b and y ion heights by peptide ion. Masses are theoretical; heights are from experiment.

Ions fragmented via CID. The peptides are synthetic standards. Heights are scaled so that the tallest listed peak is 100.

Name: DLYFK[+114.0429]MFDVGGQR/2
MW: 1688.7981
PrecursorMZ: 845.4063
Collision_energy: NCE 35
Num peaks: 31
316.16 1 y6 2+
360.20 12 y3
389.70 9 y7 2+
392.18 21 b3
417.22 79 y4
455.22 3 y8 2+
456.72 4 b6 2+
516.29 59 y5
539.25 8 b4
576.28 16 y9 2+
587.77 8 b8 2+
631.32 70 y6
637.30 5 b9 2+
649.82 71 y10 2+
694.32 5 b11 2+
731.35 76 y11 2+
758.35 12 b12 2+
778.38 88 y7
781.39 43 b5
787.89 37 y12 2+
909.42 100 y8
912.43 20 b6
1059.50 27 b7
1151.56 37 y9
1174.52 34 b8
1273.59 28 b9
1298.63 17 y10
1330.61 7 b10
1387.64 2 b11
1515.69 13 b12
1574.78 1 y12

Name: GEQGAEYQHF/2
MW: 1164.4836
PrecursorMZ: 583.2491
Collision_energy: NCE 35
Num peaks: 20
187.07 8 b2
303.15 16 y2
315.13 13 b3
372.15 6 b4
397.68 2 y6 2+
426.19 7 y7 2+
431.20 10 y3
443.19 18 b5
490.22 100 y8 2+
500.71 37 b9 2+
554.74 10 y9 2+
572.23 21 b6
594.27 44 y4
723.31 48 y5
735.29 9 b7
794.35 17 y6
851.37 62 y7
863.35 8 b8
979.43 8 y8
1000.41 3 b9

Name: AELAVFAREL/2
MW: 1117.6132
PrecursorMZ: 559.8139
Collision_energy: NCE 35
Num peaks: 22
201.09 13 b2
261.14 16 y2
314.17 15 b3
318.18 2 y5 2+
367.71 3 y6 2+
385.21 30 b4
403.23 2 y7 2+
417.25 28 y3
429.75 28 b8 2+
459.77 23 y8 2+
484.28 75 b5
488.28 50 y4
494.27 58 b9 2+
524.30 17 y9 2+
631.34 25 b6
635.35 100 y5
702.38 25 b7
734.42 40 y6
805.46 28 y7
858.48 44 b8
918.54 17 y8
987.53 29 b9

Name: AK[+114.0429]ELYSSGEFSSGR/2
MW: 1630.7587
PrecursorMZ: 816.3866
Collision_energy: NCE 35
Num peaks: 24
314.18 10 b2
319.17 5 y3
406.20 13 y4
443.22 18 b3
538.74 5 y10 2+
553.27 25 y5
556.31 21 b4
682.32 8 y6
719.37 42 b5
739.34 29 y7
780.87 9 y13 2+
806.40 10 b6
826.37 35 y8
893.44 11 b7
913.40 100 y9
950.46 4 b8
1076.46 72 y10
1079.50 12 b9
1189.55 40 y11
1226.57 11 b10
1313.60 6 b11
1318.59 47 y12
1400.63 2 b12
1457.65 1 b13

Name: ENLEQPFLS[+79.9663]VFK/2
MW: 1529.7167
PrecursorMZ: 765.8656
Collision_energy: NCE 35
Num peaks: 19
244.09 83 b2
294.18 17 y2
357.18 6 b3
393.25 11 y3
486.22 11 b4
523.26 6 y8 2+
560.25 28 y4
587.78 11 y9 2+
614.28 17 b5
644.32 17 y10 2+
673.33 11 y5
701.34 22 y11 2+
711.33 11 b6
820.40 17 y6
917.45 100 y7
971.48 6 b8
1045.51 11 y8
1174.55 11 y9
1287.64 56 y10

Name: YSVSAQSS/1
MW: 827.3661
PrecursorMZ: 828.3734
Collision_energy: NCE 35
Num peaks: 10
251.10 2 b2
321.14 23 y3
392.18 11 y4
437.20 17 b4
479.21 36 y5
508.24 29 b5
578.28 33 y6
636.30 100 b6
665.31 3 y7
723.33 80 b7

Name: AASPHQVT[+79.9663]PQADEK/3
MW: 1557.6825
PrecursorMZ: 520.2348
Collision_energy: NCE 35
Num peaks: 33
147.11 1 y1
196.09 2 y3 2+
230.11 6 b3
231.61 1 y4 2+
232.62 1 b5 2+
276.16 37 y2
295.64 20 y5 2+
296.65 3 b6 2+
327.17 38 b4
344.17 89 y6 2+
346.18 3 b7 2+
391.18 6 y3
434.68 30 y7 2+
436.69 19 b8 2+
462.22 26 y4
464.23 7 b5
484.21 33 y8 2+
485.21 12 b9 2+
548.24 15 y9 2+
549.24 12 b10 2+
584.76 9 b11 2+
590.28 7 y5
592.28 6 b6
616.77 48 y10 2+
642.27 57 b12 2+
665.30 38 y11 2+
687.33 27 y6
691.35 6 b7
706.80 7 b13 2+
708.81 100 y12 2+
744.33 14 y13 2+
868.34 4 y7
872.37 1 b8

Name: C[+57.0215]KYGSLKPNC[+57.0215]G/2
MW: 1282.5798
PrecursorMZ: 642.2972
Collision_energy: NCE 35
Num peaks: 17
289.13 25 b2
355.17 4 b6 2+
447.17 82 y4
452.20 46 b3
498.23 7 y9 2+
509.22 7 b4
562.28 18 y10 2+
575.26 46 y5
596.25 32 b5
604.78 100 b10 2+
688.34 18 y6
709.33 39 b6
775.38 21 y7
832.40 64 y8
837.43 64 b7
995.46 64 y9
1048.52 4 b9

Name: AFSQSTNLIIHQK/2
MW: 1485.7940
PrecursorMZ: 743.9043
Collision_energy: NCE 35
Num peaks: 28
219.11 3 b2
275.17 12 y2
306.14 4 b3
412.23 56 y3
434.20 3 b4
483.79 1 y8 2+
521.24 5 b5
525.31 64 y4
527.31 7 y9 2+
591.34 13 y10 2+
606.82 3 b11 2+
622.28 3 b6
634.85 100 y11 2+
638.40 53 y5
670.85 2 b12 2+
708.39 17 y12 2+
736.33 10 b7
751.48 13 y6
849.41 20 b8
865.53 30 y7
962.49 18 b9
966.57 41 y8
1053.61 63 y9
1075.58 18 b10
1181.66 9 y10
1212.64 38 b11
1268.70 15 y11
1340.70 12 b12

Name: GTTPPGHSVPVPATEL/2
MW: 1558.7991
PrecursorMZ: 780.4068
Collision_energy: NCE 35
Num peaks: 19
362.19 3 y3
530.28 87 y5
599.81 2 b13 2+
629.35 2 y6
648.31 2 b7
650.34 21 b14 2+
701.37 7 y14 2+
714.86 33 b15 2+
726.40 29 y7
735.34 2 b8
751.90 1 y15 2+
825.47 1 y8
834.41 31 b9
912.50 1 y9
1030.53 100 b11
1198.62 5 b13
1203.64 2 y12
1299.67 2 b14
1300.69 4 y13

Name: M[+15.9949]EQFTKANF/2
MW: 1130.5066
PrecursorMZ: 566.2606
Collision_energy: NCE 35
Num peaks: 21
166.09 6 y1
240.13 6 y4 2+
277.09 37 b2
280.13 23 y2
351.17 11 y3
391.18 3 b6 2+
405.14 63 b3
426.70 9 b7 2+
428.22 6 y7 2+
479.26 46 y4
483.72 100 b8 2+
492.74 11 y8 2+
552.21 46 b4
580.31 49 y5
653.26 46 b5
727.38 94 y6
781.35 20 b6
852.39 49 b7
855.44 51 y7
966.43 20 b8
984.48 6 y8